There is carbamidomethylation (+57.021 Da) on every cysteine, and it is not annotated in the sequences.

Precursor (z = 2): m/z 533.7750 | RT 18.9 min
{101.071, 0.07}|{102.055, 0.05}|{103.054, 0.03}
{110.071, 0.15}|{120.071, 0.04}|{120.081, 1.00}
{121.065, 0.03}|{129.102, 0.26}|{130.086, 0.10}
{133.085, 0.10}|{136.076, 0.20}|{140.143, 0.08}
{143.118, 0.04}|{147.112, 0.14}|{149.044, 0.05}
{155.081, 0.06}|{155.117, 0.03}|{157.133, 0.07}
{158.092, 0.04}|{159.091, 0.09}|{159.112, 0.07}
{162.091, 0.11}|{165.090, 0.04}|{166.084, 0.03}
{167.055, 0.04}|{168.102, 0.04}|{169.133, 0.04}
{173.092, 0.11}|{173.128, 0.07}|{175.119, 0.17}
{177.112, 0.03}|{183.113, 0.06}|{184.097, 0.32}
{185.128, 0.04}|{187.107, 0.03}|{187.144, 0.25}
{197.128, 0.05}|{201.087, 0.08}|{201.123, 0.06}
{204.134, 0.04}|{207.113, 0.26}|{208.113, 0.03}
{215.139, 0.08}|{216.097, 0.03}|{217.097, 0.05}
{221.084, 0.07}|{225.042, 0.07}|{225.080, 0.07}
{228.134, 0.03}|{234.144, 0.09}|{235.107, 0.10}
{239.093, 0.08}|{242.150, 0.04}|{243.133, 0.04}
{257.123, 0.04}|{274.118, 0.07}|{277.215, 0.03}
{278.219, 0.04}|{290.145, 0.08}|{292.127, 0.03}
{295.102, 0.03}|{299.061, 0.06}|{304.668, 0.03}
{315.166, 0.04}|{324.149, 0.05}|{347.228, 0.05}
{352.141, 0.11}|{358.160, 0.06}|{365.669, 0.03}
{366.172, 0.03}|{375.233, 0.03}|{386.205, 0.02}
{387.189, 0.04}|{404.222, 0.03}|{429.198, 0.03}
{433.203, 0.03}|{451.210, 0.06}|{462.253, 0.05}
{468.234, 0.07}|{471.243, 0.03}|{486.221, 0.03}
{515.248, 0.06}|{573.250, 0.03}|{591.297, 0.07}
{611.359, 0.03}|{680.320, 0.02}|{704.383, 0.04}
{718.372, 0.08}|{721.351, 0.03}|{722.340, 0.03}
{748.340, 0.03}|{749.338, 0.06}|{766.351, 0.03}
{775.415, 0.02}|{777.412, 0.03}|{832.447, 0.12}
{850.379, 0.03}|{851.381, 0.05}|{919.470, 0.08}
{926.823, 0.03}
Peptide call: FSGALEDISK
Confidence: 99%
Modifications: none
Precursor error: +1.1 ppm
Intensity explained: 36%
Cleavages seen: 9 of 9
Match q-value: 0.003
From protein: Aspartate aminotransferase, mitochondrial (Got2, P05202)
Residues: 191-200
Species: Mus musculus
Specificity: one end was not made by the enzyme
Stretches of unproven order: none
Peak annotations: 102.06 Imm-E, 120.08 Imm-F, 129.10 y1-18, 130.09 y1-17, 147.11 y1, 207.11 a2, 216.10 int SGA, 217.10 b2-18, 234.14 y2, 235.11 b2, 242.15 int GAL, 274.12 b3-18, 292.13 b3, 347.23 y3, 358.16 int LED, 429.20 int ALED, 462.25 y4, 471.24 int LEDI, 591.30 y5, 704.38 y6, 775.42 y7, 919.47 y9

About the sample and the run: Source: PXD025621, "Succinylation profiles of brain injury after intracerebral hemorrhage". In terms of species, the sample is from Mus musculus. The sample: strain: C57BL/6; material: brain tissue; treatment: sham (saline injection); time: 3 days after surgery; extract: succinyllysine-enriched peptides. Digest: trypsin. The mass spectrometer used was Q Exactive HF, with HCD as the fragmentation method.